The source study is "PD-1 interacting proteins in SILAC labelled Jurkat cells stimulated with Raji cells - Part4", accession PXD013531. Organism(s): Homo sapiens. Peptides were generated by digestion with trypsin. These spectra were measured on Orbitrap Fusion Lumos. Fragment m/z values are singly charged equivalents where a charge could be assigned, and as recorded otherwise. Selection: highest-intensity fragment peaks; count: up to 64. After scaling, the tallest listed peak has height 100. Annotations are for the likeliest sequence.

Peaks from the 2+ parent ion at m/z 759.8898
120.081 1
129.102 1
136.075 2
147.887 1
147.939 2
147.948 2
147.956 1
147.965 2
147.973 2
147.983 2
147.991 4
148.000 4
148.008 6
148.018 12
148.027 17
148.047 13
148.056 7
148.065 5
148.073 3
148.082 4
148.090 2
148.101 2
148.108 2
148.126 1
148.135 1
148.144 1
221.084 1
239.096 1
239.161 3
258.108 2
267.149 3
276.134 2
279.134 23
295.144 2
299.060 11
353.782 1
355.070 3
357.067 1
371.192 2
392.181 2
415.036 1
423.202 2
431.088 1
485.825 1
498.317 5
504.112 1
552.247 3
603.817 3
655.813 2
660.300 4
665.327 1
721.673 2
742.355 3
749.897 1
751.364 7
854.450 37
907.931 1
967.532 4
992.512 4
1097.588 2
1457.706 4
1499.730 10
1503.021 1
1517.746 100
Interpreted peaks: 498.317 [y_4+], 854.450 [y_8+], 967.532 [y_9+ +L], 295.144 [b_2+ +FF], 423.202 [b_3+ +Q], 552.247 [b_4+ +E], 665.327 [b_5+ +L], 603.817 [y_11-H2O++], 267.149 [a_2+], 120.081 [immonium F]
Assignment: FFQELPGSDPVFK[+8.0142] [medium, 75%]
Precursor neutral mass: 1517.765 Da